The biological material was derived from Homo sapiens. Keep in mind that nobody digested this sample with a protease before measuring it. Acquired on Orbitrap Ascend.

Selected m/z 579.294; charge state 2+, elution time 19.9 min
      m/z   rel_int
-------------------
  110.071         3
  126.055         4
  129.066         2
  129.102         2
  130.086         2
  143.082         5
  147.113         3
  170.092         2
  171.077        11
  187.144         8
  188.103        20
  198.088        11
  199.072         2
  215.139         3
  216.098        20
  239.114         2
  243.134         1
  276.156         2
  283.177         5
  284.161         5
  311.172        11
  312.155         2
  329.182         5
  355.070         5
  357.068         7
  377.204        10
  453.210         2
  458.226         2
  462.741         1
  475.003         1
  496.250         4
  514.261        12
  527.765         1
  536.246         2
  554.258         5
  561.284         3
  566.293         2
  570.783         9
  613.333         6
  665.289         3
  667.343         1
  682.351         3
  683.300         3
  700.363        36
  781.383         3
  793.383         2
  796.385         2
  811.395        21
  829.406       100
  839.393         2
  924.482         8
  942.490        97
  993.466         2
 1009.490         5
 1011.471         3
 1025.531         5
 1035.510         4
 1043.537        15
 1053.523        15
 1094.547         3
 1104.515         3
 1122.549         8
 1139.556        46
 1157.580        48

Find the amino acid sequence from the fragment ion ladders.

Since the precursor at m/z 579.294 has charge 2+, its neutral mass is 1156.573 Da.

Reading the y ions from the C-terminus, with water plus a proton (19.018) as the start:
y1 147.113: +128.095 = K
y2 276.156: +129.043 = E
y3 377.204: +101.048 = T
y4 514.261: +137.057 = H
y5 613.333: +99.072 = V
y6 700.363: +87.030 = S
y7 829.406: +129.043 = E
y8 942.490: +113.084 = L/I
y9 1043.537: +101.047 = T
The last y ion falls 114.04 short of MH+, which corresponds to N

b series, N-terminal residue first, counted from a proton (1.007):
b2 216.098: +215.091 = possibly N + T, or Q + S (order not shown)
b3 329.182: +113.084 = L/I
b4 458.226: +129.044 = E
b? 781.383: +323.157 = possibly H + W (order not shown)
b? 1011.471: +230.088 = possibly E + T (order not shown)
End of the b ladder to MH+ - H2O: 128.10 = K

The peptide that matches is NTIESVHTEK, with a calculated mass of 1156.572 Da. The steps do not tell L from I, so the letters chosen there are not shown by the ladders.

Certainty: 99%
Peak annotations:
* 110.071 = imm(H)
* 129.102 = y1-H2O
* 130.086 = y1-NH3
* 147.113 = y1
* 187.144 = internal TI-CO
* 188.103 = a2
* 198.088 = b2-H2O
* 199.072 = b2-NH3
* 215.139 = internal TI
* 216.098 = b2
* 239.114 = internal HT
* 243.134 = internal IE
* 276.156 = y2
* 311.172 = b3-H2O
* 312.155 = b3-NH3
* 329.182 = b3
* 377.204 = y3
* 453.210 = internal ESVH
* 458.226 = b4
* 462.741 = y8-H2O++
* 496.250 = y4-H2O
* 514.261 = y4
* 570.783 = parent-NH3++
* 613.333 = y5
* 682.351 = y6-H2O
* 700.363 = y6
* 781.383 = b7
* 811.395 = y7-H2O
* 829.406 = y7
* 924.482 = y8-H2O
* 942.490 = y8
* 993.466 = b9-H2O
* 1011.471 = b9
* 1025.531 = y9-H2O
* 1043.537 = y9
* 1157.580 = parent